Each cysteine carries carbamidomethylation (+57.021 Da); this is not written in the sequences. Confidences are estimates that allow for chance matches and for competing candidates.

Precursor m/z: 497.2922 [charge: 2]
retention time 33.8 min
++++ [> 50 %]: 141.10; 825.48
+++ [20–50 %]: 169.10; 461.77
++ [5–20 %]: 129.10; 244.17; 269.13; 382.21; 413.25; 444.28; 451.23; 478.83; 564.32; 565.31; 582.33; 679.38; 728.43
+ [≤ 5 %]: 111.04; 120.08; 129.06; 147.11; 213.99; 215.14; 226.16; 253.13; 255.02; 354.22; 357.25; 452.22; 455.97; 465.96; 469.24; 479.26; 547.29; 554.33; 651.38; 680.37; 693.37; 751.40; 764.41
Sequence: APPGNISLPK (0.99)
Calculated monoisotopic mass: 992.5655 Da
Precursor mass error: +4.4 ppm
Matched intensity: 77%
Precursor neutral mass: 992.570 Da
Residues the ladder does not order: G4-I6
Labelled peaks: 147.11 = y1, 244.17 = y2, 357.25 = y3, 444.28 = y4, 728.43 = y7, 825.48 = y8, 413.25 = y8^2+, 461.77 = y9^2+, 169.10 = b2, 129.10 = y1-H2O, 226.16 = y2-H2O, 141.10 = a2, 269.13 = internal-PGN, 382.21 = internal-PGNI, 469.24 = internal-PGNIS, 479.26 = internal-PPGNI, 582.33 = internal-PGNISL

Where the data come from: Sample: Homo sapiens. Spectra were acquired by HCD fragmentation.